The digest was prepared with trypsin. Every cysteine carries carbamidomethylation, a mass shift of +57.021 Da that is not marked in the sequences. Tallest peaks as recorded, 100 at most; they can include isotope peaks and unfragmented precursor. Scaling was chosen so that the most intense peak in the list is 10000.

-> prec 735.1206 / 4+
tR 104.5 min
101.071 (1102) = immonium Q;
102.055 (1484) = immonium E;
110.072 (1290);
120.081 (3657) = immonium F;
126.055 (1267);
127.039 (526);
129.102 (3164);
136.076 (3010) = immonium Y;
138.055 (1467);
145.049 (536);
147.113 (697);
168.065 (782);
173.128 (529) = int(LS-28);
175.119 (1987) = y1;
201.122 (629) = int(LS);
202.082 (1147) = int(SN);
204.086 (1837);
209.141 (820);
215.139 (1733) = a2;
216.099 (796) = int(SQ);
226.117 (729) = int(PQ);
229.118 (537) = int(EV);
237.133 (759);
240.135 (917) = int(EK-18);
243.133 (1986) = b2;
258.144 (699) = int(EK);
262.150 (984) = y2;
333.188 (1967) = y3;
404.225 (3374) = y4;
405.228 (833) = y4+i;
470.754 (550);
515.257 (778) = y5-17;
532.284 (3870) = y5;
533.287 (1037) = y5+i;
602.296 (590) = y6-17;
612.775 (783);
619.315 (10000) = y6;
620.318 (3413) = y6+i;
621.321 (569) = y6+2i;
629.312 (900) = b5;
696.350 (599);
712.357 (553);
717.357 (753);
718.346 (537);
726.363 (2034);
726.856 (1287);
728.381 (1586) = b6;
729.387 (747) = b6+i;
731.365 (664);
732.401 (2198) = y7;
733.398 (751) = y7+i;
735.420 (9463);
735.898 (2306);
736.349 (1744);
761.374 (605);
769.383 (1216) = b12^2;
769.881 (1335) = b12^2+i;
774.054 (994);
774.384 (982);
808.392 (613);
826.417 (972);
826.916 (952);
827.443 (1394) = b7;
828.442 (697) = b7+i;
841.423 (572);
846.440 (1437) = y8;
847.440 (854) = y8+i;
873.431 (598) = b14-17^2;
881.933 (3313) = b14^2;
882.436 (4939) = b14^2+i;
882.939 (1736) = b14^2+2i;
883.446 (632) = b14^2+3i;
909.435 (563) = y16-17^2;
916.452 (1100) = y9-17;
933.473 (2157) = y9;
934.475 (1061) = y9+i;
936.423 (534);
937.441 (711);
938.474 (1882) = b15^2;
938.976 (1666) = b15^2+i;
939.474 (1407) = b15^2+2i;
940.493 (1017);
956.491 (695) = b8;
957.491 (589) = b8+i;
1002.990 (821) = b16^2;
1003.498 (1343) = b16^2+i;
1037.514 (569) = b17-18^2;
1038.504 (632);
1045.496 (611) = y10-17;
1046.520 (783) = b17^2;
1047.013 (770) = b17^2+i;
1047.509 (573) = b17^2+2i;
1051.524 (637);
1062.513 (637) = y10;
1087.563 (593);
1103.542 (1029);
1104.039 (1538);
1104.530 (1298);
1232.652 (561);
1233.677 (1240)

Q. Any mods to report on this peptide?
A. None.

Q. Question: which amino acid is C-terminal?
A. R, arginine.

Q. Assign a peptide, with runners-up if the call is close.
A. {"LEEKEVVEFYRDPQLESNLSQAASR": "99%"}

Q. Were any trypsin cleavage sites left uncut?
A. 2, on the C-terminal side of K4 and R11.

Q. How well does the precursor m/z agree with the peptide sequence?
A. The theoretical m/z is 735.1202, which gives an error of +0.6 ppm.